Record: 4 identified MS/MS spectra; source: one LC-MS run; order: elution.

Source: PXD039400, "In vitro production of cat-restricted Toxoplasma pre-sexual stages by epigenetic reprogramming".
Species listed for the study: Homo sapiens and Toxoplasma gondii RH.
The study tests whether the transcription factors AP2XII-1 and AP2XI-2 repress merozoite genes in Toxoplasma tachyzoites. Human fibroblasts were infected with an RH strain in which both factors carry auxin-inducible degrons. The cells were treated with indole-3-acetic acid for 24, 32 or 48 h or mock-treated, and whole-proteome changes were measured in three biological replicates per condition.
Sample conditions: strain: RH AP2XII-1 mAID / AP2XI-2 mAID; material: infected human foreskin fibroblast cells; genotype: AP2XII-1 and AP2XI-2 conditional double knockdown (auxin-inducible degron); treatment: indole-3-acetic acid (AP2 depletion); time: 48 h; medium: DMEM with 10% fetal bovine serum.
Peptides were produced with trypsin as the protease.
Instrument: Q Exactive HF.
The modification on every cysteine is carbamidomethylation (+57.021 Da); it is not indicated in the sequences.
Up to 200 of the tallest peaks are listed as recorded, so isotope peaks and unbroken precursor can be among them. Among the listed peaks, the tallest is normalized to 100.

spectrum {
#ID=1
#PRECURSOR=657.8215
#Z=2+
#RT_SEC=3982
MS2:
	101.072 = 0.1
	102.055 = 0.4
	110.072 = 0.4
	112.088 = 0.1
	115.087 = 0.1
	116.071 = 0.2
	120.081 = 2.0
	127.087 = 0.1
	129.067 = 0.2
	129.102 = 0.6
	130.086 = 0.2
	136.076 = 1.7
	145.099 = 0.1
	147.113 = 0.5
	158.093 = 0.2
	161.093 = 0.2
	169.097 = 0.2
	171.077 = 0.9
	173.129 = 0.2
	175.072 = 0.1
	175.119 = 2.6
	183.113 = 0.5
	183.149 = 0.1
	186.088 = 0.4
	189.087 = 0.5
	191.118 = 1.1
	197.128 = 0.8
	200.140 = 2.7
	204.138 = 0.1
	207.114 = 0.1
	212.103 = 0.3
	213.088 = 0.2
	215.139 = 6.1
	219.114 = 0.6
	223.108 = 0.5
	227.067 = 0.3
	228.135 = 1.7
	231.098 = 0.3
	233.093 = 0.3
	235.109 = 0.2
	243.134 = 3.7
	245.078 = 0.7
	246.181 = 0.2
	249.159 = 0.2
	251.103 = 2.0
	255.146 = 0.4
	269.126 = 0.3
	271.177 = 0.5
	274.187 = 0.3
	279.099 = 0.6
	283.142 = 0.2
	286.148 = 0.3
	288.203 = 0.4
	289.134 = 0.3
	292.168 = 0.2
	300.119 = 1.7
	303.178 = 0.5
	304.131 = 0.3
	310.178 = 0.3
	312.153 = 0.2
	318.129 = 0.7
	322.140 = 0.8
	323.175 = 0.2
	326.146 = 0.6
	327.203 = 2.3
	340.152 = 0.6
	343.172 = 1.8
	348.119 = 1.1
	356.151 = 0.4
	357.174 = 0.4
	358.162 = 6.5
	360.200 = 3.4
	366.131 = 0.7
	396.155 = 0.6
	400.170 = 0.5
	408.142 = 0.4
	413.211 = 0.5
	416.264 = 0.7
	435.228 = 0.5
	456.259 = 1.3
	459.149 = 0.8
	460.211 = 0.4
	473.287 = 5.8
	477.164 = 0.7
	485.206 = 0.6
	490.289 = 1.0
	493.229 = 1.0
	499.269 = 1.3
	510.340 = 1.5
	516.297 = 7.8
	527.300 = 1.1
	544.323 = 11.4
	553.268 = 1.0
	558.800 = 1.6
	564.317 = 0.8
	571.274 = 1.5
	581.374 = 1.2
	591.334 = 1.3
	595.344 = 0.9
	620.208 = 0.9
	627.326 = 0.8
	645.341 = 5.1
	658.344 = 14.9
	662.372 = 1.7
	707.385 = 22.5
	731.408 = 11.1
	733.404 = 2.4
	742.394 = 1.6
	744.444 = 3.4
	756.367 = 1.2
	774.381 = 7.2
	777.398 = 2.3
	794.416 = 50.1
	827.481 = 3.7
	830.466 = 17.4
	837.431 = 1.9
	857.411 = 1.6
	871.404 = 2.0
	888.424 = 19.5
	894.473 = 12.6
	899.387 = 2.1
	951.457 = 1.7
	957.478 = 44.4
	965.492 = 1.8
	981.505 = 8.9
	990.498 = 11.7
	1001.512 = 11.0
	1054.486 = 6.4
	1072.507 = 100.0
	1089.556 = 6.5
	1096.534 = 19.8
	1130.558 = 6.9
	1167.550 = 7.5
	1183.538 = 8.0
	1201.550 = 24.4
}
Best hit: LEDYSYALGQR
Certainty: 0.99
Modified residues: none; Precursor mass error: +2.5 ppm; Share of listed intensity explained: 56%; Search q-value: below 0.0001; Precursor neutral mass: 1313.628 Da; Stretches of unproven order: none
Marked peaks:
immonium Q 101.072
immonium E 102.055
immonium R-17 112.088
immonium Y 136.076
y(1)-17 158.093
y(1) 175.119
internal-GQ 186.088
internal-YA-28 207.114
a(2) 215.139
internal-YS-28 223.108
internal-ED-18 227.067
internal-YS-18 233.093
internal-YA 235.109
b(2) 243.134
internal-ED 245.078
internal-YS 251.103
internal-DY 279.099
y(2)-17 286.148
y(2) 303.178
internal-SYA-18 304.131
internal-SYA 322.140
b(3)-18 340.152
y(3)-17 343.172
internal-DYS-18 348.119
b(3) 358.162
y(3) 360.200
internal-DYS 366.131
internal-EDY 408.142
y(4)-17 456.259
y(4) 473.287
internal-YSYA 485.206
y(5)-17 527.300
y(5) 544.323
y(6) 707.385
y(7)-17 777.398
y(7) 794.416
y(8) 957.478
y(9) 1072.507
y(10)-18 1183.538
y(10) 1201.550
Probably mixed in: FANSYSEVQLR, 2+, precursor 657.33. Ions: b(2) 219.114, y(2) 288.203, y(3) 416.264, y(6) 731.408, y(7) 894.473, y(8) 981.505

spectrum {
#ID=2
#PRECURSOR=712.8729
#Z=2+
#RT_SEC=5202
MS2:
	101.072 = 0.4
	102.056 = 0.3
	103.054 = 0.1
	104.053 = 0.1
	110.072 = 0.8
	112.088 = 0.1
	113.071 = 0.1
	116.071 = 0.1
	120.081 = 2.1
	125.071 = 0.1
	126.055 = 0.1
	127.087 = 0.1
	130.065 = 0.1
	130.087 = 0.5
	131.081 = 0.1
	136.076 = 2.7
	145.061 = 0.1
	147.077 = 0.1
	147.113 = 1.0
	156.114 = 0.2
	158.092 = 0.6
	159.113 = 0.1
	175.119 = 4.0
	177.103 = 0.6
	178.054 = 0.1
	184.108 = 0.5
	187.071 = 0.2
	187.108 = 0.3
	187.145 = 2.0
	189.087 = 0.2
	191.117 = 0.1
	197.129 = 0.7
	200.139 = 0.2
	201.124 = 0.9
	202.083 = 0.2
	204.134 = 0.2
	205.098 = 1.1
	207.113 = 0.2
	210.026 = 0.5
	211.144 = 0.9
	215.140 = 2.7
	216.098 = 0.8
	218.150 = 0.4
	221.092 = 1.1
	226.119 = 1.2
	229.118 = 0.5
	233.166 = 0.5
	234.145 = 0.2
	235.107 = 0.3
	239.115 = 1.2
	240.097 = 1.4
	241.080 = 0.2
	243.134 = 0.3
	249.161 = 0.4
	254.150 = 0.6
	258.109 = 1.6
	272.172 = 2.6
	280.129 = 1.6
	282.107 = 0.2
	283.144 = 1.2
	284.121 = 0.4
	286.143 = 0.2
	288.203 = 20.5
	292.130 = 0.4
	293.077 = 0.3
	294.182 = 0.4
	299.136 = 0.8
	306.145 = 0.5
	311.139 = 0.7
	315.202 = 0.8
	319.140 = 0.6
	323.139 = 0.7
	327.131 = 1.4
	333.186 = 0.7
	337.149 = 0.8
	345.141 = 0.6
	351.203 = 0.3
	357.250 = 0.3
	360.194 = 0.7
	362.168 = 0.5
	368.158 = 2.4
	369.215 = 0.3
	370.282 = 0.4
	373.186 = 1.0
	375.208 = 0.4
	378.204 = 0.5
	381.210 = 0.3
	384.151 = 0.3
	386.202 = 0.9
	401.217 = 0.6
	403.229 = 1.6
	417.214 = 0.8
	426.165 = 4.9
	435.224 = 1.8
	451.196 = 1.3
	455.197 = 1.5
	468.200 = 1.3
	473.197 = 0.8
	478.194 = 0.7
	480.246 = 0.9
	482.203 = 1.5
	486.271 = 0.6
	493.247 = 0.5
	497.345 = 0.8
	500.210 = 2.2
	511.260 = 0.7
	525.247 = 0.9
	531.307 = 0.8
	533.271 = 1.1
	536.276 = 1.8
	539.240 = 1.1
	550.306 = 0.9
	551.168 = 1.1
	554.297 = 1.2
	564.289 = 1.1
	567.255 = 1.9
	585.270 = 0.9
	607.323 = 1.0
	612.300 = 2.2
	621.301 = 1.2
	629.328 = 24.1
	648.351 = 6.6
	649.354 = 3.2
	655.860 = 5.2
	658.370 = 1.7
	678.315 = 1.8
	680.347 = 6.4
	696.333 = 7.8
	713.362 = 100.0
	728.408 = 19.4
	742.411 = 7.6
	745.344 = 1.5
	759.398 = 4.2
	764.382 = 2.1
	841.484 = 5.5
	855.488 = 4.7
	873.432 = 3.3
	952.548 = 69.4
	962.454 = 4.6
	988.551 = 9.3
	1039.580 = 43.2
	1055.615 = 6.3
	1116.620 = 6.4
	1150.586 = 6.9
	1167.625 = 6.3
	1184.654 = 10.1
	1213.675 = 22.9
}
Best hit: GAEQSPLLPEVER
Certainty: 0.99
Modified residues: none; Precursor mass error: +0.4 ppm; Share of listed intensity explained: 35%; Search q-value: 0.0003; Taxon: Toxoplasma gondii; Precursor neutral mass: 1423.731 Da; Stretches of unproven order: G1-E3, P9-E10, V11-E12
Marked peaks:
a(2) 101.072
immonium E 102.056
immonium R-17 112.088
y(1)-17 158.092
y(1) 175.119
internal-EV-28 201.124
internal-PL 211.144
internal-QS 216.098
internal-EV 229.118
b(3)-18 240.097
b(3) 258.109
internal-EQS-18 327.131
internal-EQS 345.141
b(4)-18 368.158
y(3)-17 386.202
y(3) 403.229
b(5) 473.197
y(5)-17 612.300
y(5) 629.328
y(6) 742.411
y(7) 855.488
y(8) 952.548
y(9) 1039.580
y(10) 1167.625

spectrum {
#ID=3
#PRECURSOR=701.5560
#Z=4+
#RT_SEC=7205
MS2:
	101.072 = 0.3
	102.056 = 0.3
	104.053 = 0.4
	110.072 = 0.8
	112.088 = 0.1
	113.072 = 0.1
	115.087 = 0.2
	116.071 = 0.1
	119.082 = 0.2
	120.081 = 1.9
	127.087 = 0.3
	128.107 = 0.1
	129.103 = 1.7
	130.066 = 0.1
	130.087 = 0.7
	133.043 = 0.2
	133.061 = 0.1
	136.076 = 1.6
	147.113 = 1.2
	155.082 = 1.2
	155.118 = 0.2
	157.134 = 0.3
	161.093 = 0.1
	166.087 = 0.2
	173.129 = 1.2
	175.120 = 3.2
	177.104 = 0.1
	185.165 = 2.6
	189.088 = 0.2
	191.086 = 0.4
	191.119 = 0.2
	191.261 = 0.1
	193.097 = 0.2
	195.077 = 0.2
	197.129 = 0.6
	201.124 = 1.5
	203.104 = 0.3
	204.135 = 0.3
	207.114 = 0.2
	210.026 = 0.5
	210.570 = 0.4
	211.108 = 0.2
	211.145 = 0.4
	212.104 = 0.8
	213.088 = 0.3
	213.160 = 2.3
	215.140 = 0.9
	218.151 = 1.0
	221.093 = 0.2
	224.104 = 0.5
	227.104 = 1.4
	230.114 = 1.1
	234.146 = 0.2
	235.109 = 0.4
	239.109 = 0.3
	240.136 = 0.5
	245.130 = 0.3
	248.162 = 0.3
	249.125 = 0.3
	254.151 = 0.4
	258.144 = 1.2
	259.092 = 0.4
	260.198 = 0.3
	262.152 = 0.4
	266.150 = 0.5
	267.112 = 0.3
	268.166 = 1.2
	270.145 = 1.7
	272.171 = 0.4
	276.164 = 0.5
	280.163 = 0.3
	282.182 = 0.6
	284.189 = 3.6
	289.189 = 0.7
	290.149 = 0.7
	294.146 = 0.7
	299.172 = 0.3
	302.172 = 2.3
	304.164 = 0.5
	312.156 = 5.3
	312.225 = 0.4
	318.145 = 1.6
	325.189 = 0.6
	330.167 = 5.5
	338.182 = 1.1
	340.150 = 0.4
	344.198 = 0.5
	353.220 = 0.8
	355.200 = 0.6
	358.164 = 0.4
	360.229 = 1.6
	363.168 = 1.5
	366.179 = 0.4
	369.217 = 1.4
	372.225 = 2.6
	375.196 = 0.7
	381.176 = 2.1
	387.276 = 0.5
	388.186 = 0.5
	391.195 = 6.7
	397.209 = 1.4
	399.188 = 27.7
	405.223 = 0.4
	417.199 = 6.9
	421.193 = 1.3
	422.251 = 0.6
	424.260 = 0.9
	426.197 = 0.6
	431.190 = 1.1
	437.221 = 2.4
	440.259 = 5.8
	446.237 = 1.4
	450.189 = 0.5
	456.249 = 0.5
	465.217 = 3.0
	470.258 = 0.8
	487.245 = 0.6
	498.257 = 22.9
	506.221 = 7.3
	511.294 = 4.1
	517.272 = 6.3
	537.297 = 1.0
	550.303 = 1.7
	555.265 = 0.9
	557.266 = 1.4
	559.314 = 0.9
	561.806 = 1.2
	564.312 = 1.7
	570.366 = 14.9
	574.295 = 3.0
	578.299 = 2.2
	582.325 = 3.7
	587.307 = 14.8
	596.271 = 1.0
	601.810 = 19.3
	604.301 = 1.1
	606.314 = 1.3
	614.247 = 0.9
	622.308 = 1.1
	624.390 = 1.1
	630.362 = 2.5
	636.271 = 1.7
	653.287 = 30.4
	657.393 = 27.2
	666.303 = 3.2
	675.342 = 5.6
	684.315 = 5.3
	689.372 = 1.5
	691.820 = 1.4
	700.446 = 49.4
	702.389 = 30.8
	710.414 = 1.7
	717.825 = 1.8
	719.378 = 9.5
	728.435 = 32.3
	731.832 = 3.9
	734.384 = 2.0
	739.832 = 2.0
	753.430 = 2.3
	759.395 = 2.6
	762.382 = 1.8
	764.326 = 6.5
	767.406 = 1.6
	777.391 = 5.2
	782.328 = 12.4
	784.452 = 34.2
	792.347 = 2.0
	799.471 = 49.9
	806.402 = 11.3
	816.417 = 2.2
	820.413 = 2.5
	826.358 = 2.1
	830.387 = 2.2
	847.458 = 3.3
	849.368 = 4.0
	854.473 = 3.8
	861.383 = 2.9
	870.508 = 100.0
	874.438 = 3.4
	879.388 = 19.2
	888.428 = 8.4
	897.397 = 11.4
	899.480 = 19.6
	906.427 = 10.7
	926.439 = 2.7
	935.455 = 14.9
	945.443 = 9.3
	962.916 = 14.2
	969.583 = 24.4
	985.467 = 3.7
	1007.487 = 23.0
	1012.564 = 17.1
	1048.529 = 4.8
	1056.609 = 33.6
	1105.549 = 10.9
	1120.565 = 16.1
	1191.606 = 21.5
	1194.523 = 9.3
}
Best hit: MPGYFIKDDEEHFSNNPEFDTDR
Certainty: 0.90
Modified residues: none; Precursor mass error: +2.9 ppm; Share of listed intensity explained: 16%; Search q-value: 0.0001; Precursor neutral mass: 2802.195 Da; Stretches of unproven order: M1-E11, S14-N16
Marked peaks:
immonium E 102.056
immonium M 104.053
immonium H 110.072
immonium R-17 112.088
immonium F 120.081
immonium Y 136.076
y(1) 175.120
y(2) 290.149
y(5)-18^2+ 318.145
y(3) 391.195
y(7)-18^2+ 431.190
y(4) 506.221
y(5)-17 636.271
y(5) 653.287
b(12)^2+ 731.832
y(12)^2+ 739.832
y(6)-18 764.326
y(6) 782.328
b(7)-17 820.413
y(7)-18 861.383
y(7) 879.388
b(15)-17^2+ 897.397
b(8)-17 935.455
b(16)^2+ 962.916
y(10) 1194.523
Probably mixed in: VLALTETCLVER, 2+, precursor 702.38. Ions: b(2) 213.160, y(2) 304.164, y(6) 777.391, y(8) 1007.487, y(9) 1120.565, y(10) 1191.606

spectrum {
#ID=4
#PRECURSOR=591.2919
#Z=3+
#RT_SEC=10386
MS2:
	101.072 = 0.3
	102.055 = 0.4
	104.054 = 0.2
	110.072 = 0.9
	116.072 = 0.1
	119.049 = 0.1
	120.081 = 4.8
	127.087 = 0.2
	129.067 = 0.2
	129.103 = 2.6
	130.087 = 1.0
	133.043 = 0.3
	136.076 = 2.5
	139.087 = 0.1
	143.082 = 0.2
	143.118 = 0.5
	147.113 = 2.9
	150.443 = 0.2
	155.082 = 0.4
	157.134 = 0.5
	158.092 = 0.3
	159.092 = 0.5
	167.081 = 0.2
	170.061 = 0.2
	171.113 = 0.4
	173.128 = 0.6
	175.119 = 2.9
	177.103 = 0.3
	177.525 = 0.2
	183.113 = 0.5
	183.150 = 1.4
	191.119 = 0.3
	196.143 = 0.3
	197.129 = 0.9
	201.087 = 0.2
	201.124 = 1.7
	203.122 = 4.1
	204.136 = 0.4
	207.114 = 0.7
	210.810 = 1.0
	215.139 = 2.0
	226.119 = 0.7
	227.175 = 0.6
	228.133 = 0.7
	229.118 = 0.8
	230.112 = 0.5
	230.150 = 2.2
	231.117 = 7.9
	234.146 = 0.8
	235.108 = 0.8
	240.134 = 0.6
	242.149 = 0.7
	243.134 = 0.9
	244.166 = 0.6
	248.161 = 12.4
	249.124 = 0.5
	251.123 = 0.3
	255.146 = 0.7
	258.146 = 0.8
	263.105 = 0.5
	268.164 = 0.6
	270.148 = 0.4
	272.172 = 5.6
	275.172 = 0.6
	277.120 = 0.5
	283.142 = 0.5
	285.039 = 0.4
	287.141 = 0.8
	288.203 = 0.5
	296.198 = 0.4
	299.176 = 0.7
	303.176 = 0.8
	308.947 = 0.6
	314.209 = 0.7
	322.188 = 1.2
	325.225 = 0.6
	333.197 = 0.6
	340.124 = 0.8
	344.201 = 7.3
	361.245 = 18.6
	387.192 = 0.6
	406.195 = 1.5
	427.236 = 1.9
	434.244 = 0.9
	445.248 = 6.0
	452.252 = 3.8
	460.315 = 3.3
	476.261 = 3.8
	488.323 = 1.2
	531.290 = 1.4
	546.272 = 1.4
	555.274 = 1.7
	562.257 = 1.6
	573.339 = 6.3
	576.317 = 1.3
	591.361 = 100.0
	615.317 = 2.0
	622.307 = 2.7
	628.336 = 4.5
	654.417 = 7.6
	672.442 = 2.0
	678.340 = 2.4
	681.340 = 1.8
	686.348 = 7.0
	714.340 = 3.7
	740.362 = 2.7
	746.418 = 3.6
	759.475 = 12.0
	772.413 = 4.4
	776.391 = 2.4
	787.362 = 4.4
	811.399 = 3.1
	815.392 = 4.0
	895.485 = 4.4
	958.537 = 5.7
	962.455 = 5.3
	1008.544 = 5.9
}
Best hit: GPTPAGTLDFEAYGFTK
Certainty: 0.99
Modified residues: none; Precursor mass error: +4.2 ppm; Share of listed intensity explained: 16%; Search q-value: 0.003; Taxon: Toxoplasma gondii; Precursor neutral mass: 1770.854 Da; Stretches of unproven order: G1-P2, T3-D9, G14-F15
Marked peaks:
immonium E 102.055
y(2)-17^2+ 116.072
immonium F 120.081
a(2) 127.087
y(1)-18 129.103
y(1)-17 130.087
immonium Y 136.076
y(1) 147.113
b(2) 155.082
internal-PAG 226.119
a(3) 228.133
internal-AGT 230.112
y(2)-18 230.150
y(2) 248.161
internal-TPA 270.148
y(4)-18 434.244
y(4) 452.252
y(5) 615.317
y(6) 686.348
y(7) 815.392
y(8) 962.455